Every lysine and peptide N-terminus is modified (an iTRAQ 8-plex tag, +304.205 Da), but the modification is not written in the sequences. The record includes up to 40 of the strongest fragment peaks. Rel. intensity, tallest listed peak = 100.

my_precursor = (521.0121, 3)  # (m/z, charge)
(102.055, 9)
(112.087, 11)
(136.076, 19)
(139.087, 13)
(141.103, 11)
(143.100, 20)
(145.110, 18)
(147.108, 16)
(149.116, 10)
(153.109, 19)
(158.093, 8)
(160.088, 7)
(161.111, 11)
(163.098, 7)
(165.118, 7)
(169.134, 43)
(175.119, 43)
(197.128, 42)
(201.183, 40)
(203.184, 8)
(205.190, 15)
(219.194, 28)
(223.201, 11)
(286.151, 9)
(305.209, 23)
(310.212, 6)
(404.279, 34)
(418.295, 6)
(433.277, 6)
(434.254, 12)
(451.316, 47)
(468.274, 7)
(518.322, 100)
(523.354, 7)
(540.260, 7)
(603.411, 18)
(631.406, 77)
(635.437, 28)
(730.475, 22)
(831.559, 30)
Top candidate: VNIVPVIAK
Match confidence: 80%
Next best: VNIVPVLAK (15%)
Precursor neutral mass: 1560.014 Da
Fragment annotation for the first candidate:
| m/z | ion |
|---|---|
| 451.316 | y1 |
| 635.437 | y3 |
| 831.559 | y5 |
| 404.279 | b1 |
| 518.322 | b2 |
| 631.406 | b3 |
| 730.475 | b4 |
| 603.411 | a3 |
| 169.134 | internal-VP-CO |
| 197.128 | internal-VP |
| 310.212 | internal-IVP |
| 305.209 | intact tag |

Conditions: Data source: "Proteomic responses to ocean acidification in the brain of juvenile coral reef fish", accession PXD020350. Species of origin: Acanthochromis polyacanthus. Sample conditions: material: whole brain; time: juvenile, 5 weeks old; extract: protein, tryptic peptides, SCX fractionated; mixed channels: control and elevated CO2 (short-term, long-term, inter-generational) for sensitive and tolerant parental phenotypes. Cleaved with trypsin. MS used: Q Exactive HF.